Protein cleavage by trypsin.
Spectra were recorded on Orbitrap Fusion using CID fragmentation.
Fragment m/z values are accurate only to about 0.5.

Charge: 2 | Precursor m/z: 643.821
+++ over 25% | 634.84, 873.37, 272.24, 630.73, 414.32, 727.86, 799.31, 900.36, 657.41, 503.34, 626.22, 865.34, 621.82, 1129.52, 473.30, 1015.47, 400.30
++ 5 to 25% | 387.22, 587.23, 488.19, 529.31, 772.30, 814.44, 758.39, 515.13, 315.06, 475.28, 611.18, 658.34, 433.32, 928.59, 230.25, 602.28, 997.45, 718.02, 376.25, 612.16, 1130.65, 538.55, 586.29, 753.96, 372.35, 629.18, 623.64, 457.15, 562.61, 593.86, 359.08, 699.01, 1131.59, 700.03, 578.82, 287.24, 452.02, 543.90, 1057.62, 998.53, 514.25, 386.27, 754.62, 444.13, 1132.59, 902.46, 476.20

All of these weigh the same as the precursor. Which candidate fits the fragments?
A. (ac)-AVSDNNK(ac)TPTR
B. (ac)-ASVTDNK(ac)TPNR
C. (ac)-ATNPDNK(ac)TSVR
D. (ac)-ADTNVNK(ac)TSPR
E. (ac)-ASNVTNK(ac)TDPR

Selected: E, (ac)-ASNVTNK(ac)TDPR. Matches (b and y ions) = 3 for A, 8 for B, 1 for C, 11 for D and 17 for E.

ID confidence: confident
Peaks accounted for:
* 272.24 = y2
* 387.22 = y3
* 488.19 = y4
* 658.34 = y5
* 772.30 = y6
* 873.37 = y7
* 543.90 = y9²⁺
* 587.23 = y10²⁺
* 315.06 = b3
* 414.32 = b4
* 515.13 = b5
* 629.18 = b6
* 799.31 = b7
* 400.30 = b7²⁺
* 900.36 = b8
* 1015.47 = b9
* 611.18 = b6-H2O
* 997.45 = b9-H2O
* 386.27 = a4
* 634.84 = precursor-H2O²⁺